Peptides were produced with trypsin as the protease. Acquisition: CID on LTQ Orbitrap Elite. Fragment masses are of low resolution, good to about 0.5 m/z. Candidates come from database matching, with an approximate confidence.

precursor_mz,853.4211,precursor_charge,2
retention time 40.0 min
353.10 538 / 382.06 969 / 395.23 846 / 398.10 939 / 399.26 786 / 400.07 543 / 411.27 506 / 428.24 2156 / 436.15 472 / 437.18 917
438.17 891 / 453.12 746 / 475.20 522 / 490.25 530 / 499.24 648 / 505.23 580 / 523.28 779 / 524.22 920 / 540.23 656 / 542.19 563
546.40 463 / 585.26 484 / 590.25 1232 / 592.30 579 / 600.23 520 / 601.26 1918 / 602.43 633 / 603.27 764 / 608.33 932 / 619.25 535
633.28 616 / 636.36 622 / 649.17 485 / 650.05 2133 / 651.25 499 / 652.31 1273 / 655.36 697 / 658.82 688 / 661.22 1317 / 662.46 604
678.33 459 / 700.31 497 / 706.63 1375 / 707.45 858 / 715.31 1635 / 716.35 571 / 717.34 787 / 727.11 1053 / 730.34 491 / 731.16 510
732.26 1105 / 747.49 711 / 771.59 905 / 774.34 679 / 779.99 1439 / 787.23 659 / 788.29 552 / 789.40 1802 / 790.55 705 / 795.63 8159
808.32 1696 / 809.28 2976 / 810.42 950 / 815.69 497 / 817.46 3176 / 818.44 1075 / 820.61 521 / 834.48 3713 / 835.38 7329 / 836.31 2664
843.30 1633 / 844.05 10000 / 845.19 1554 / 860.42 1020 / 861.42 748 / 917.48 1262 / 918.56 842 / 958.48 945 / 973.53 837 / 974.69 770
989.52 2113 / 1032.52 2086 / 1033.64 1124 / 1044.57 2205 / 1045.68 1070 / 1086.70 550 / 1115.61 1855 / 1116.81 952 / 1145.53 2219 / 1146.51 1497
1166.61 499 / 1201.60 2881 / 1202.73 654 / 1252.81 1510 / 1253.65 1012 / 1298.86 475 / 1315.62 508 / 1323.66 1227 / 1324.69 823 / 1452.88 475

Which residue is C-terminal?
Lysine (K)

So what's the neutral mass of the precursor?
The m/z less the proton mass (1.00728), all multiplied by 2, is 1704.828 Da.

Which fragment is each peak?
- 603.27: y4
- 817.46: y6
- 989.52: y8
- 1201.60: y10
- 601.26: y10(2+)
- 1315.62: y11
- 715.31: y12(2+)
- 505.23: b4
- 717.34: b6
- 774.34: b7
- 700.31: b6-17
- 973.53: b9-17
- 844.05: precursor-18(2+)
- 818.44: y6 M+1
- 1202.73: y10 M+1

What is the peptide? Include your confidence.
- YLNNPDGDTINWRK (confidence 0.99)

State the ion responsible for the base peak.
Peak at m/z 844.05, assigned precursor-18(2+): the whole peptide after loss of water.

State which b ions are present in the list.
b4, b6 and b7.

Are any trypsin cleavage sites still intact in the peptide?
It contains 1, located after R13.

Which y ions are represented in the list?
y4, y6, y8, y10, y11 and y12.